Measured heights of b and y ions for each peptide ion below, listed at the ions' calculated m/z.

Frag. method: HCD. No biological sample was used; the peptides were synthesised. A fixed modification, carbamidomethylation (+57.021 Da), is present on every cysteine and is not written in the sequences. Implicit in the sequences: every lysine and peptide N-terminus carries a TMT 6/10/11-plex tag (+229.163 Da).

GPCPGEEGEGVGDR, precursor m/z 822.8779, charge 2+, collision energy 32
m_z: 175.119, rel: 100.0, annotation: y1; m_z: 287.192, rel: 47.0, annotation: b1; m_z: 290.146, rel: 3.0, annotation: y2; m_z: 347.167, rel: 7.0, annotation: y3; m_z: 384.244, rel: 4.0, annotation: b2;
m_z: 446.236, rel: 5.0, annotation: y4; m_z: 503.257, rel: 65.0, annotation: y5; m_z: 544.275, rel: 64.0, annotation: b3; m_z: 551.244, rel: 6.0, annotation: y11(2+); m_z: 631.259, rel: 2.0, annotation: y12(2+);
m_z: 632.300, rel: 3.0, annotation: y6; m_z: 641.328, rel: 2.0, annotation: b4; m_z: 679.786, rel: 11.0, annotation: y13(2+); m_z: 689.321, rel: 47.0, annotation: y7; m_z: 698.349, rel: 7.0, annotation: b5;
m_z: 818.364, rel: 28.0, annotation: y8; m_z: 827.392, rel: 37.0, annotation: b6; m_z: 947.406, rel: 4.0, annotation: y9; m_z: 956.435, rel: 39.0, annotation: b7; m_z: 1013.456, rel: 9.0, annotation: b8;
m_z: 1101.481, rel: 53.0, annotation: y11; m_z: 1142.499, rel: 41.0, annotation: b9; m_z: 1199.520, rel: 18.0, annotation: b10; m_z: 1261.511, rel: 4.0, annotation: y12; m_z: 1298.588, rel: 16.0, annotation: b11;
m_z: 1355.610, rel: 4.0, annotation: b12; m_z: 1358.564, rel: 29.0, annotation: y13; m_z: 1470.637, rel: 54.0, annotation: b13

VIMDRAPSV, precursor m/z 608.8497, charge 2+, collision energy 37
m_z: 205.118, rel: 13.0, annotation: y2; m_z: 302.171, rel: 66.0, annotation: y3; m_z: 329.239, rel: 77.0, annotation: b1; m_z: 373.208, rel: 5.0, annotation: y4; m_z: 422.749, rel: 100.0, annotation: b5(2+);
m_z: 442.323, rel: 42.0, annotation: b2; m_z: 458.268, rel: 24.0, annotation: b6(2+); m_z: 506.794, rel: 8.0, annotation: b7(2+); m_z: 529.309, rel: 62.0, annotation: y5; m_z: 573.363, rel: 22.0, annotation: b3;
m_z: 644.336, rel: 7.0, annotation: y6; m_z: 688.390, rel: 60.0, annotation: b4; m_z: 775.377, rel: 25.0, annotation: y7; m_z: 844.491, rel: 6.0, annotation: b5; m_z: 888.461, rel: 56.0, annotation: y8

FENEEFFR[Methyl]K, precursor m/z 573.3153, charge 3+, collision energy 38
m_z: 347.234, rel: 6.0, annotation: y3(2+); m_z: 376.276, rel: 100.0, annotation: y1; m_z: 377.239, rel: 29.0, annotation: b1; m_z: 420.768, rel: 63.0, annotation: y4(2+); m_z: 485.290, rel: 42.0, annotation: y5(2+);
m_z: 506.281, rel: 37.0, annotation: b2; m_z: 549.811, rel: 7.0, annotation: y6(2+); m_z: 606.832, rel: 27.0, annotation: y7(2+); m_z: 620.324, rel: 42.0, annotation: b3; m_z: 671.354, rel: 32.0, annotation: y8(2+);
m_z: 671.835, rel: 30.0, annotation: b8(2+); m_z: 749.367, rel: 72.0, annotation: b4; m_z: 840.529, rel: 5.0, annotation: y4; m_z: 878.409, rel: 88.0, annotation: b5; m_z: 969.572, rel: 4.0, annotation: y5;
m_z: 1025.478, rel: 32.0, annotation: b6; m_z: 1172.546, rel: 7.0, annotation: b7; m_z: 1212.657, rel: 3.0, annotation: y7

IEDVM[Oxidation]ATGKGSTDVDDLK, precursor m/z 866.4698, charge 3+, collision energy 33
m_z: 343.254, rel: 30.0, annotation: b1; m_z: 376.276, rel: 33.0, annotation: y1; m_z: 472.297, rel: 21.0, annotation: b2; m_z: 489.360, rel: 100.0, annotation: y2; m_z: 587.324, rel: 68.0, annotation: b3;
m_z: 604.387, rel: 47.0, annotation: y3; m_z: 686.392, rel: 18.0, annotation: b4; m_z: 710.400, rel: 15.0, annotation: b9(2+); m_z: 719.414, rel: 10.0, annotation: y4; m_z: 768.438, rel: 5.0, annotation: y10(2+);
m_z: 782.426, rel: 5.0, annotation: b11(2+); m_z: 796.948, rel: 30.0, annotation: y11(2+); m_z: 818.482, rel: 47.0, annotation: y5; m_z: 832.950, rel: 5.0, annotation: b12(2+); m_z: 847.472, rel: 13.0, annotation: y12(2+);
m_z: 882.991, rel: 19.0, annotation: y13(2+); m_z: 890.464, rel: 34.0, annotation: b13(2+); m_z: 933.509, rel: 9.0, annotation: y6; m_z: 939.998, rel: 5.0, annotation: b14(2+); m_z: 956.509, rel: 7.0, annotation: y14(2+);
m_z: 997.511, rel: 16.0, annotation: b15(2+); m_z: 1006.043, rel: 20.0, annotation: y15(2+); m_z: 1034.557, rel: 6.0, annotation: y7; m_z: 1055.025, rel: 26.0, annotation: b16(2+); m_z: 1063.556, rel: 4.0, annotation: y16(2+);
m_z: 1111.567, rel: 4.0, annotation: b17(2+); m_z: 1128.078, rel: 6.0, annotation: y17(2+); m_z: 1178.610, rel: 9.0, annotation: y9

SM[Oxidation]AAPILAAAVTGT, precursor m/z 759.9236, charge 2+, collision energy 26
m_z: 278.135, rel: 25.0, annotation: y3; m_z: 377.203, rel: 12.5, annotation: y4; m_z: 606.312, rel: 50.0, annotation: b4; m_z: 816.449, rel: 75.0, annotation: b6; m_z: 929.533, rel: 50.0, annotation: b7;
m_z: 1000.570, rel: 75.0, annotation: b8; m_z: 1071.607, rel: 75.0, annotation: b9; m_z: 1142.644, rel: 100.0, annotation: b10; m_z: 1241.713, rel: 87.5, annotation: b11

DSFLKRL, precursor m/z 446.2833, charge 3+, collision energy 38
m_z: 132.102, rel: 8.0, annotation: y1; m_z: 288.203, rel: 7.0, annotation: y2; m_z: 323.234, rel: 4.0, annotation: y3(2+); m_z: 345.197, rel: 65.0, annotation: b1; m_z: 379.776, rel: 3.0, annotation: y4(2+);
m_z: 432.229, rel: 85.0, annotation: b2; m_z: 453.310, rel: 7.0, annotation: y5(2+); m_z: 496.826, rel: 98.0, annotation: y6(2+); m_z: 525.323, rel: 100.0, annotation: b5(2+); m_z: 579.298, rel: 99.0, annotation: b3;
m_z: 692.382, rel: 18.0, annotation: b4

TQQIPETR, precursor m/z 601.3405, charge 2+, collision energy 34
m_z: 175.119, rel: 19.0, annotation: y1; m_z: 276.167, rel: 100.0, annotation: y2; m_z: 331.218, rel: 10.0, annotation: b1; m_z: 459.276, rel: 8.0, annotation: b2; m_z: 502.262, rel: 17.0, annotation: y4;
m_z: 587.335, rel: 34.0, annotation: b3; m_z: 615.346, rel: 5.0, annotation: y5; m_z: 700.419, rel: 51.0, annotation: b4; m_z: 743.405, rel: 5.0, annotation: y6; m_z: 797.472, rel: 1.0, annotation: b5;
m_z: 871.463, rel: 9.0, annotation: y7; m_z: 926.514, rel: 49.0, annotation: b6; m_z: 1027.562, rel: 5.0, annotation: b7

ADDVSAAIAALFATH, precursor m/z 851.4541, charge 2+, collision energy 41
m_z: 156.077, rel: 100.0, annotation: y1; m_z: 257.124, rel: 14.0, annotation: y2; m_z: 416.234, rel: 12.0, annotation: b2; m_z: 531.261, rel: 28.0, annotation: b3; m_z: 630.330, rel: 9.0, annotation: b4;
m_z: 717.362, rel: 12.0, annotation: b5; m_z: 788.399, rel: 14.0, annotation: b6; m_z: 859.436, rel: 49.0, annotation: b7; m_z: 972.520, rel: 19.0, annotation: b8; m_z: 1043.557, rel: 12.0, annotation: b9

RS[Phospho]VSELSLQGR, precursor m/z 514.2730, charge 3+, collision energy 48
m_z: 175.119, rel: 100.0, annotation: y1; m_z: 193.639, rel: 68.0, annotation: b1(2+); m_z: 232.140, rel: 50.0, annotation: y2; m_z: 277.138, rel: 29.0, annotation: b2(2+); m_z: 360.199, rel: 30.0, annotation: y3;
m_z: 370.189, rel: 4.0, annotation: b4(2+); m_z: 386.271, rel: 13.0, annotation: b1; m_z: 434.710, rel: 8.0, annotation: b5(2+); m_z: 473.283, rel: 26.0, annotation: y4; m_z: 560.315, rel: 63.0, annotation: y5;
m_z: 673.399, rel: 24.0, annotation: y6; m_z: 802.442, rel: 7.0, annotation: y7; m_z: 889.474, rel: 11.0, annotation: y8

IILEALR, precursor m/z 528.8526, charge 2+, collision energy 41
m_z: 175.119, rel: 100.0, annotation: y1; m_z: 288.203, rel: 6.0, annotation: y2; m_z: 343.254, rel: 51.0, annotation: b1; m_z: 359.240, rel: 42.0, annotation: y3; m_z: 456.338, rel: 54.0, annotation: b2;
m_z: 488.283, rel: 7.0, annotation: y4; m_z: 569.422, rel: 45.0, annotation: b3; m_z: 601.367, rel: 15.0, annotation: y5; m_z: 698.465, rel: 89.0, annotation: b4; m_z: 714.451, rel: 39.0, annotation: y6;
m_z: 769.502, rel: 50.0, annotation: b5